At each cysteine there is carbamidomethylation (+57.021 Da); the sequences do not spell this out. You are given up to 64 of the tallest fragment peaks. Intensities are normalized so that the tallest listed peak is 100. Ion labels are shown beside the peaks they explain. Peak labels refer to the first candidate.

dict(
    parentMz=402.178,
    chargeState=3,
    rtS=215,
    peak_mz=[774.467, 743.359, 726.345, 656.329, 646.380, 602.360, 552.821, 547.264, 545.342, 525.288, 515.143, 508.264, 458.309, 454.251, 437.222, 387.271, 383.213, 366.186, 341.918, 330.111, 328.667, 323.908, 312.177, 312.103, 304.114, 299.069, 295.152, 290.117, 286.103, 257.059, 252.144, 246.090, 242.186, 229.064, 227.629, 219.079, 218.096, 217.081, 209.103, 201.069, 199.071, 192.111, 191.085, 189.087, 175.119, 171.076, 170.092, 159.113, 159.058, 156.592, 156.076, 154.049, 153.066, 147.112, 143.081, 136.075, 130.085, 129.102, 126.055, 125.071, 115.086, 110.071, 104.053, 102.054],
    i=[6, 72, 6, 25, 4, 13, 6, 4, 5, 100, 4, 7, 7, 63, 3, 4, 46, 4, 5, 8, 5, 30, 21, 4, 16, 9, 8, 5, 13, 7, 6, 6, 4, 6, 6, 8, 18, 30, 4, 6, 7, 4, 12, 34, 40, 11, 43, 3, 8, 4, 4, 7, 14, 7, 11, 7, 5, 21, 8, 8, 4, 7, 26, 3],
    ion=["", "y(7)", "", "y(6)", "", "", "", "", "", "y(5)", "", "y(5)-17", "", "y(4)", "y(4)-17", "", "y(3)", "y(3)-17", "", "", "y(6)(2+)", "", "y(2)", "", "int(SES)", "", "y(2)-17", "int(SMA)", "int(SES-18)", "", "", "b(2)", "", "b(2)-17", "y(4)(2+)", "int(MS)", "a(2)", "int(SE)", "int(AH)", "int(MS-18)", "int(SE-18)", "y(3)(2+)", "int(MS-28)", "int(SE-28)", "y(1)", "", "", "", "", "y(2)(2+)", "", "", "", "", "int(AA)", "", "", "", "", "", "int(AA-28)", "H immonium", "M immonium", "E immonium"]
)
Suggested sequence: NMSESMAAAHR
Certainty: 99%
Lower-ranked matches: none close
PTMs: none
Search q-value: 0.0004
Observed mass: 1203.512 Da

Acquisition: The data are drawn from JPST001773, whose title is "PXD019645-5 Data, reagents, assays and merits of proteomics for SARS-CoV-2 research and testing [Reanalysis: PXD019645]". Cleavage enzyme: trypsin. Measurements were performed with Orbitrap Fusion Lumos as the instrument.